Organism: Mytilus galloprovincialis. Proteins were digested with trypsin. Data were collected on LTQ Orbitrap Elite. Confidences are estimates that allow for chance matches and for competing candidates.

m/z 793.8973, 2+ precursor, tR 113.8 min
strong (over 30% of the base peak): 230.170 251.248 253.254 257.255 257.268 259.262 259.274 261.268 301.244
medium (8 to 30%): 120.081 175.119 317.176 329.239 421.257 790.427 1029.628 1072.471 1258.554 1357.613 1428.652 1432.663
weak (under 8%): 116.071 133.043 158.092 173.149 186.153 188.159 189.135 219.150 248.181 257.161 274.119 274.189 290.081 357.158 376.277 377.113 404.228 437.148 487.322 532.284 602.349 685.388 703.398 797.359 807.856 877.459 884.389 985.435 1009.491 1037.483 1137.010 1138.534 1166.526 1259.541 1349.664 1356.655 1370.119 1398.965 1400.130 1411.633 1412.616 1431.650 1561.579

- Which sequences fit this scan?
  [+229.1629]-VWSTSSC[+57.0215]EFVR (confidence 0.99)

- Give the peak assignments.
  cleaved tag at 230.170; a1 at 301.244; b1 at 329.239; y1 at 175.119; Imm-F at 120.081; y10 at 1258.554; y9 at 1072.471; y3 at 421.257; b5 at 790.427; a7 at 1009.491; b4 at 703.398; b3 at 602.349; b8 at 1166.526; y2-NH3 at 257.161; y6 at 797.359; Imm-C(cam) at 133.043; y7 at 884.389; a8 at 1138.534; y8 at 985.435; b6 at 877.459; int. SC[+57.0215]E at 377.113; y1-NH3 at 158.092; a2 at 487.322; b7 at 1037.483; int. C[+57.0215]EF at 437.148; b4-H2O at 685.388; y3-NH3 at 404.228; y4-H2O at 532.284; y2 at 274.189

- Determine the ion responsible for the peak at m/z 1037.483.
  The ion b7 gives the peak at m/z 1037.483; it corresponds to the first 7 residues (VWSTSSC), charge 1+.

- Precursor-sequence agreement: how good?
  Computed m/z 793.8954, giving +2.4 ppm error.

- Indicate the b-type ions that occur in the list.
  b1, b3, b4, b5, b6, b7 and b8.